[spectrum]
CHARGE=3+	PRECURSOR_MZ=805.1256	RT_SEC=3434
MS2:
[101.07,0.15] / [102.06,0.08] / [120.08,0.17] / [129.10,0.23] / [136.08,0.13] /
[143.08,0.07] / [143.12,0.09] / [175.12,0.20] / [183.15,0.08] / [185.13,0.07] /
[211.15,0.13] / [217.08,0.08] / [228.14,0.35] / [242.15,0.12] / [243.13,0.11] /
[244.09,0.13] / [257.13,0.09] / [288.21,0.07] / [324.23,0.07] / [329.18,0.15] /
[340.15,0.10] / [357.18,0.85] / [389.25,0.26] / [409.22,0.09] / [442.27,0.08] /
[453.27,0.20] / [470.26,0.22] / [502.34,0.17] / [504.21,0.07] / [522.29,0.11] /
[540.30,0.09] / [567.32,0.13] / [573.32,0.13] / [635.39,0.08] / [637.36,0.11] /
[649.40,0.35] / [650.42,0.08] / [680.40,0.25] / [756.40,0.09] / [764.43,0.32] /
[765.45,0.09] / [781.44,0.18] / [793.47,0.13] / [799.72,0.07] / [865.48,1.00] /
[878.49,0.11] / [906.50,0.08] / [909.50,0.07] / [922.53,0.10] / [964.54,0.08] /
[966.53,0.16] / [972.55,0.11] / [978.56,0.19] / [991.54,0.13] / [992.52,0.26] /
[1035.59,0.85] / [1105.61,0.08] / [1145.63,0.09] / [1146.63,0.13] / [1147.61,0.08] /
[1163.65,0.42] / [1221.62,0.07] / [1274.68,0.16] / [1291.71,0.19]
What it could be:
- INELPLLESLQQGITDFLTIR: very high
Mods: none; Calculated monoisotopic mass: 2412.3264 Da; Precursor error: +11.8 ppm; Source protein: Uncharacterized protein (DVU_2464, Q728Y8); Taxon: Nitratidesulfovibrio vulgaris; Observed mass: 2412.355 Da; Order not shown by the fragments: I1-N2, S9-L10
Annotated peaks: y1 175.12; y2 288.21; y3 389.25; y4 502.34; y5 649.40; y6 764.43; y7 865.48; y8 978.56; y9 1035.59; y10 1163.65; y11 1291.71; y17++ 972.55; b2 228.14; b3 357.18; b4 470.26; b5 567.32; b6 680.40; b7 793.47; b8 922.53; y10-H2O 1145.63; y10-NH3 1146.63; y10-H2O++ 573.32; y11-NH3 1274.68; y11-H2O++ 637.36; b3-NH3 340.15; b9-H2O 991.54; b9-NH3 992.52; b10-NH3 1105.61; a3 329.18; a4 442.27; internal LP-CO 183.15; internal LP 211.15; internal ES 217.08; internal LQ 242.15; internal EL 243.13; internal NE 244.09; internal QQ 257.13; internal LPL 324.23; internal ELPL 453.27; internal PLLES 540.30; immonium Q 101.07; immonium E 102.06; immonium F 120.08

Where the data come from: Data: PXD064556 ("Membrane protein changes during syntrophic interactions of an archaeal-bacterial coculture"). Species in the dataset: Nitratidesulfovibrio vulgaris str. Hildenborough and Methanococcus maripaludis S2. Stationary-phase cells pelleted, washed, sonicated in Tris; 100 µg protein reduced, alkylated and trypsin-digested by protein aggregation capture; peptides analysed by EASY nanoLC1000 with Orbitrap Exploris 480 MS/MS, label-free. Recorded for this sample: material: whole cells; medium: CCMA medium, anaerobic, 37 °C; time: stationary phase. Proteolytic enzyme: trypsin. Mass spectrometer Orbitrap Exploris 480, fragmentation HCD.